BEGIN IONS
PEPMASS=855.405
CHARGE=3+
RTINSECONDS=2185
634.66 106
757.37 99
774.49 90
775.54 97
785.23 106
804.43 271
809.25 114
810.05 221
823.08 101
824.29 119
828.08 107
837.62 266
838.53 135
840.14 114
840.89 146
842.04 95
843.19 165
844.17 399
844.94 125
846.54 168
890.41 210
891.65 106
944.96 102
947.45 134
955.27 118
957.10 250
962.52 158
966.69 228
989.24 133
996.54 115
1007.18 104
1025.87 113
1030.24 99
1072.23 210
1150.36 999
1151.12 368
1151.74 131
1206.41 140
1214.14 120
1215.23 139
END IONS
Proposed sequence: HQGVMVGMGQKDSYVGDEAQSK[+57.0215]R
Probability correct: 25%
Not ruled out: HQGVMVGMGQKDSYVGDE[+57.0215]AQSKR (10%)
Positional isomers that this scan does not fully resolve.
Neutral mass: 2563.193 Da
What each peak is (best match):
y_6-H2O	757.37
y_6	775.54
y_7	890.41
y_8	947.45
y_17 2+	957.10
y_19 2+	1072.23
y_21 2+	1150.36
y_22 2+	1214.14

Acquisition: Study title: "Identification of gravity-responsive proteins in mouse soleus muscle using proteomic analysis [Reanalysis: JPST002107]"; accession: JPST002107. This one is from Mus musculus. Digestion: trypsin. Precursors were fragmented using CID; instrument: LTQ Orbitrap Elite. MS2 resolution: low (0.5 m/z tolerance).